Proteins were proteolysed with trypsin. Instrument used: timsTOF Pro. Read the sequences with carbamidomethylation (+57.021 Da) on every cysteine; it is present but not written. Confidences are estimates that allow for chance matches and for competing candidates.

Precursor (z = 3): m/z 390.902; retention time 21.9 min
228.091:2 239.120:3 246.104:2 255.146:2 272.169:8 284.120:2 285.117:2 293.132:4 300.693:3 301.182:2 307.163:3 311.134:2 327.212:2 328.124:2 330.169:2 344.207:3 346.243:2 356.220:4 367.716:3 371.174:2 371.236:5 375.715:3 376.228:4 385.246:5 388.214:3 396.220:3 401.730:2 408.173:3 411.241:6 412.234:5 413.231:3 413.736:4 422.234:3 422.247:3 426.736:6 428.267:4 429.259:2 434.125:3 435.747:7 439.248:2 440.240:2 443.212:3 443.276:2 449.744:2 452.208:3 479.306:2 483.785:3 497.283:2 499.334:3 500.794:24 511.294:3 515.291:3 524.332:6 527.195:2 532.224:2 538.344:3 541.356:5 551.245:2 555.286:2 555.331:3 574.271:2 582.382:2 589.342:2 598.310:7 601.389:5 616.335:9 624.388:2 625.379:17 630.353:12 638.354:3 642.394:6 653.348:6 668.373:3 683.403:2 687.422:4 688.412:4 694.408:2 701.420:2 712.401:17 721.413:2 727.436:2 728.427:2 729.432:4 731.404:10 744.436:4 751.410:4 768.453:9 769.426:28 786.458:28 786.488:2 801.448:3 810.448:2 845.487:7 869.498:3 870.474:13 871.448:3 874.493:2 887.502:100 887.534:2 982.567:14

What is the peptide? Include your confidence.
AVITGSTLRPR
Posterior probability: 0.99

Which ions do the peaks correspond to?
255.146 y2-NH3
272.169 y2
356.220 y6-H2O++
371.236 int(TLR)
385.246 b4
411.241 y3-NH3
428.267 y3
435.747 y8-NH3++
500.794 y9++
511.294 b6-H2O
524.332 y4-NH3
541.356 y4
624.388 y5-H2O
625.379 y5-NH3
630.353 b7
642.394 y5
712.401 y6-NH3
729.432 y6
768.453 y7-H2O
769.426 y7-NH3
786.458 y7
869.498 y8-H2O
870.474 y8-NH3
887.502 y8
982.567 y9-H2O

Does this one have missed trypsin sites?
No.